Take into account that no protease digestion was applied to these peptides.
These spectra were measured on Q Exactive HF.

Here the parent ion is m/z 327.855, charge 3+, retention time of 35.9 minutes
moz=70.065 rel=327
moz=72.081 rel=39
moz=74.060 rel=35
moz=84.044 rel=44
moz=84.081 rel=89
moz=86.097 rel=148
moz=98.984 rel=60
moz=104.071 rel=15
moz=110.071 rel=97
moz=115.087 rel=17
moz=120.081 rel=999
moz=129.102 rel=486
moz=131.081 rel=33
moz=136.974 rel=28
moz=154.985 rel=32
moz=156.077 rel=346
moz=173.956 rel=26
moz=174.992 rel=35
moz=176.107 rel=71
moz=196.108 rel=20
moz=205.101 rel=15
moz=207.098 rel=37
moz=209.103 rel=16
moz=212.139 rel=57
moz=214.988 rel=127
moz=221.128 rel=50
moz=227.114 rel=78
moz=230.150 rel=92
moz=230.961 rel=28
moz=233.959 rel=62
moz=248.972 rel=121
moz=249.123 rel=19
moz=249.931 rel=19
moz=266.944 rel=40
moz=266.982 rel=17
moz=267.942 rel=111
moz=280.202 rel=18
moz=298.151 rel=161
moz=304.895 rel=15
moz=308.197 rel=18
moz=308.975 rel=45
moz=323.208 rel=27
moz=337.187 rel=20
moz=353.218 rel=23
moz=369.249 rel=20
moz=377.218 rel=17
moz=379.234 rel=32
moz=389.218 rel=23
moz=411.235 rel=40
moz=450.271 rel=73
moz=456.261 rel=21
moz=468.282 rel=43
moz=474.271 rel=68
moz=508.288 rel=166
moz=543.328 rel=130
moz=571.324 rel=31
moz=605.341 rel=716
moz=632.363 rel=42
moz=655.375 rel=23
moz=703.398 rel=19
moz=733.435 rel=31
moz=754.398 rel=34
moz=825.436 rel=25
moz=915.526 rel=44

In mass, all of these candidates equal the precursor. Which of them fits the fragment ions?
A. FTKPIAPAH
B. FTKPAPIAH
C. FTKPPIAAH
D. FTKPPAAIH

C.

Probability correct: 0.99
Ions assigned: 156.077 (y1) | 227.114 (y2) | 298.151 (y3) | 411.235 (y4) | 508.288 (y5) | 605.341 (y6) | 733.435 (y7) | 249.123 (b2) | 377.218 (b3) | 474.271 (b4) | 571.324 (b5) | 209.103 (y2-H2O) | 456.261 (b4-H2O) | 221.128 (a2) | 543.328 (a5) | 212.139 (TK-H2O internal) | 230.150 (TK internal) | 308.197 (PPI internal) | 323.208 (KPP internal) | 353.218 (PIAA internal) | 379.234 (PPIA internal) | 450.271 (PPIAA internal) | 70.065 (immonium P) | 74.060 (immonium T) | 84.081 (immonium K-NH3) | 86.097 (immonium L/I) | 110.071 (immonium H) | 120.081 (immonium F)